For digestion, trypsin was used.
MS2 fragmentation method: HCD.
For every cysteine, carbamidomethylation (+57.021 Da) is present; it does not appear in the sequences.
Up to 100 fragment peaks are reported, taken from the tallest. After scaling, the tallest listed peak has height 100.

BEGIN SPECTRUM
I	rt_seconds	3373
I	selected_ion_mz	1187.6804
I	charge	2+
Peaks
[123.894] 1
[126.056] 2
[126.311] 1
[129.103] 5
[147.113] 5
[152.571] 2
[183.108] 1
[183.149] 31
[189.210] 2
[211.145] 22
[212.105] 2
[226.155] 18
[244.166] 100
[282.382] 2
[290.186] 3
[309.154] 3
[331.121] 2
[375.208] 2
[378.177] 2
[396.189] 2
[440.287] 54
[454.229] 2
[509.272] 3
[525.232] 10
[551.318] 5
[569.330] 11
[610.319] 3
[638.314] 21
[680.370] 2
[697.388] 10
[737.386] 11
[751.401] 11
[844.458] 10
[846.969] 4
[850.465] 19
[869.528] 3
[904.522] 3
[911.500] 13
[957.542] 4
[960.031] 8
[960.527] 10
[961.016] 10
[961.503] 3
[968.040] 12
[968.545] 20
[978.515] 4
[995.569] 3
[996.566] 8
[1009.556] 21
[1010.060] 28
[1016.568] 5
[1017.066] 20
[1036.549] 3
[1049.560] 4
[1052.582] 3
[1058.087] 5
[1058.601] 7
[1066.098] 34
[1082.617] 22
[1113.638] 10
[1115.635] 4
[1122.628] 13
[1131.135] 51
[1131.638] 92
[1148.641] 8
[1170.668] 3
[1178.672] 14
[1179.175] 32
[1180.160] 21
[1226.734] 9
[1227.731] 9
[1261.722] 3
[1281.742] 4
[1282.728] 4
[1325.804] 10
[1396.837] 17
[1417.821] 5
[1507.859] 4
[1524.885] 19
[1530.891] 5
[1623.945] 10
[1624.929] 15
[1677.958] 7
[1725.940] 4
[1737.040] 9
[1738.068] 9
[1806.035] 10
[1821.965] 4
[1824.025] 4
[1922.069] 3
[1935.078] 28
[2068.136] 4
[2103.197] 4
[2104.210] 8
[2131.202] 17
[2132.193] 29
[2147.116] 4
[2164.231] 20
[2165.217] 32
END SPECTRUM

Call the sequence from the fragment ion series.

Neutral mass 2373.346 Da (precursor m/z 1187.6804, 2+).

With water plus a proton (19.018) as the starting point, the y ladder from the C-terminus reads:
y1 147.113: +128.095 = K
y2 244.166: +97.053 = P
y4 440.287: +196.121 = a gap consistent with P + V
y5 569.330: +129.043 = E
y6 697.388: +128.058 = Q
y7 844.458: +147.070 = F
y8 957.542: +113.084 = L/I
y9 1113.638: +156.096 = R
y10 1226.734: +113.096 = L/I
y11 1325.804: +99.070 = V
y12 1396.837: +71.033 = A
y13 1524.885: +128.048 = Q
y14 1623.945: +99.060 = V
y15 1737.040: +113.095 = L/I
What remains between the final y ion and the whole peptide (MH+)? 637.31 = an open gap

b fragments, read from the N-terminus, starting with one proton (1.007):
b2 211.145: +210.138 = a gap consistent with L/I + P
b(n) 509.272: +298.127 = an open gap
b(n) 638.314: +129.042 = E
b(n) 751.401: +113.087 = L/I
b(n) 850.465: +99.064 = V
b(n) 978.515: +128.050 = Q
b(n) 1049.560: +71.045 = A
b(n) 1148.641: +99.081 = V
b(n) 1261.722: +113.081 = L/I
b(n) 1417.821: +156.099 = R
b(n) 1530.891: +113.070 = L/I
b(n) 1677.958: +147.067 = F
b(n) 1806.035: +128.077 = Q
b(n) 1935.078: +129.043 = E
b(n) 2131.202: +196.124 = a gap consistent with P + V
From the final b ion to the full peptide (MH+, water subtracted): 225.14 = a gap consistent with K + P

These singly charged ions give only part of the sequence: [210.138 Da][298.127 Da]ELVQAVLRLFQE[196.124 Da]PK. Each L may be isoleucine.

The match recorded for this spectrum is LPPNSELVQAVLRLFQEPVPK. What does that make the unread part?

210.138 Da is LP, whose residues add up to 210.137.
298.127 Da is PNS, whose residues add up to 298.128.
196.124 Da is PV, whose residues add up to 196.121.
The peptide's calculated mass is 2373.342 Da.

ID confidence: near certain
Assigned peaks:
mz,ion
129.10,y1-H2O
147.11,y1
183.15,a2
211.15,b2
212.11,internal PN
226.16,y2-H2O
244.17,y2
290.19,b3-H2O
309.15,internal PPN
396.19,internal PPNS
440.29,y4
454.23,internal QEPV
509.27,b5
525.23,internal PPNSE
551.32,y5-H2O
569.33,y5
610.32,a6
638.31,b6
680.37,y6-NH3
697.39,y6
751.40,b7
844.46,y7
850.47,b8
957.54,y8
960.53,b9-H2O
961.50,b9-NH3
968.04,b17++
968.55,y17-NH3++
978.52,b9
1016.57,b18++
1049.56,b10
1066.10,b19++
1082.62,y19++
1113.64,y9
1122.63,y20-NH3++
1131.14,y20++
1131.64,y20++ isotope
1148.64,b11
1178.67,p-H2O++
1179.18,p-NH3++
1226.73,y10
1227.73,y10 isotope
1261.72,b12
1325.80,y11
1396.84,y12
1417.82,b13
1507.86,y13-NH3
1524.89,y13
1530.89,b14
1623.95,y14
1677.96,b15
1737.04,y15
1806.04,b16
1935.08,b17
2103.20,a19
2104.21,a19 isotope
2131.20,b19
2132.19,b19 isotope
2164.23,y19
2165.22,y19 isotope